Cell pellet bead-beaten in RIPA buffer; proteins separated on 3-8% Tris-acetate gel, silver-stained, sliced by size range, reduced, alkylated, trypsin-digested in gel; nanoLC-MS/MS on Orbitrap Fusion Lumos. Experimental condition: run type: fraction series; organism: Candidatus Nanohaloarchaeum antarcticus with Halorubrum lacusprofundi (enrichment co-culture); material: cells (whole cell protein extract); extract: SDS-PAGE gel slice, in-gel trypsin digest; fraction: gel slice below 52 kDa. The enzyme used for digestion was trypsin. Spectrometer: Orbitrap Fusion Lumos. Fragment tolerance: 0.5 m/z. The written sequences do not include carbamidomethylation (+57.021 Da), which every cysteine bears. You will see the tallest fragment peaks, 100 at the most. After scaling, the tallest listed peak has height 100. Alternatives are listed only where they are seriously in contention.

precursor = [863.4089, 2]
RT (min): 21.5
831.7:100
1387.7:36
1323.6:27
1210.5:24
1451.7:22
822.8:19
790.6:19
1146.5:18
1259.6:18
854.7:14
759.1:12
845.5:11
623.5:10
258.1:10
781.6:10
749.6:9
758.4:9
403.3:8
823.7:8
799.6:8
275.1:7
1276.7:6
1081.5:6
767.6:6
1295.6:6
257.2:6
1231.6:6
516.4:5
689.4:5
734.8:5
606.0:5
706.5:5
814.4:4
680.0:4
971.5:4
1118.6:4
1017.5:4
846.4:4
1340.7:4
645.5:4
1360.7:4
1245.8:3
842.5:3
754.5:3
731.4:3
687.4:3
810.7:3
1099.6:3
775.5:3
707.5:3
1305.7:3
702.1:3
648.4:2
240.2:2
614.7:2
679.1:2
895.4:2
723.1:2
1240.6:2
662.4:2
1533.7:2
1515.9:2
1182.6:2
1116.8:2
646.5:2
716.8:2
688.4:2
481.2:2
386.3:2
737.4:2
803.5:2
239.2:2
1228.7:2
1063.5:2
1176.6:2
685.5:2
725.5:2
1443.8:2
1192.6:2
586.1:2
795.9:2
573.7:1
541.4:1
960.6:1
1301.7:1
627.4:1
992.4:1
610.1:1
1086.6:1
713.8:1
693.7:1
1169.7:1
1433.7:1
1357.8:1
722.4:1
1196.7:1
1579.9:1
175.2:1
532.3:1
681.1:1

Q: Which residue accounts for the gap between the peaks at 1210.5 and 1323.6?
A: The gap comes to 113.1. The residue that fits is leucine or isoleucine (L/I), residue mass 113.1.

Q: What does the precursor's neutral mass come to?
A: Result 1724.803 Da; calc: (m/z − 1.00728) × 2.

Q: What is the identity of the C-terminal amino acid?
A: Residue: lysine (K).

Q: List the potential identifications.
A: FAM[+15.9949]DEREGEEIKQK (high, 99%)

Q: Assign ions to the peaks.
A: 257.2: y2-18, 258.1: y2-17, 275.1: y2, 403.3: y3, 516.4: y4, 623.5: y10(2+), 645.5: y5, 646.5: y5+i, 754.5: y12(2+), 790.6: b13(2+), 814.4: y7-17, 831.7: y7, 854.7: prec-18(2+), 895.4: b7, 1081.5: b9, 1099.6: y9-17, 1116.8: y9, 1182.6: a10, 1210.5: b10, 1245.8: y10, 1295.6: a11, 1305.7: b11-18, 1323.6: b11, 1360.7: y11, 1451.7: b12